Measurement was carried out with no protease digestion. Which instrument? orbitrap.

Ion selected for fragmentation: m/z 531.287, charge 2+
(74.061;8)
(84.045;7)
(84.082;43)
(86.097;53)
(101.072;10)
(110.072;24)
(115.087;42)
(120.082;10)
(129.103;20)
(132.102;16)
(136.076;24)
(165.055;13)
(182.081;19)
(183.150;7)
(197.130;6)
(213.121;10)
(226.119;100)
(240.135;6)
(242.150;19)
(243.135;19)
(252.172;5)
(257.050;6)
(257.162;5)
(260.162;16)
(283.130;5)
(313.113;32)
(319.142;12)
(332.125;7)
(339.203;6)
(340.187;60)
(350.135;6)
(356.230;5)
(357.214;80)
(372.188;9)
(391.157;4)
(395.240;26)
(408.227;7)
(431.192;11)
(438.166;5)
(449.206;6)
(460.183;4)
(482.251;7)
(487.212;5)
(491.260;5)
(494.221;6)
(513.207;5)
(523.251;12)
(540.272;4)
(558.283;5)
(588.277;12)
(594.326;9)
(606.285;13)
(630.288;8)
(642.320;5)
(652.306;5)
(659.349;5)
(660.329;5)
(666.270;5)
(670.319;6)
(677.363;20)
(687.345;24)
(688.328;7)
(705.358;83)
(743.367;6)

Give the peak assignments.
y1 132.10 | y2 260.16 | y3 357.21 | b2 257.16 | b3 372.19 | b5 606.29 | b6 705.36 | y2-H2O 242.15 | y2-NH3 243.14 | y3-H2O 339.20 | y3-NH3 340.19 | b2-NH3 240.14 | b5-H2O 588.28 | b6-H2O 687.35 | b6-NH3 688.33 | a6 677.36 | int. DFS-H2O 332.13 | int. DFS 350.14 | int. DFSV 449.21 | imm(Q-NH3) 84.05 | imm(K-NH3) 84.08 | imm(L/I) 86.10 | imm(Q) 101.07 | imm(F) 120.08

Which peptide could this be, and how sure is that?
KQDFSVPQL
Probability: 99%

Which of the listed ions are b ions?
b2, b3, b5 and b6.

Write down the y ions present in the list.
y1, y2 and y3.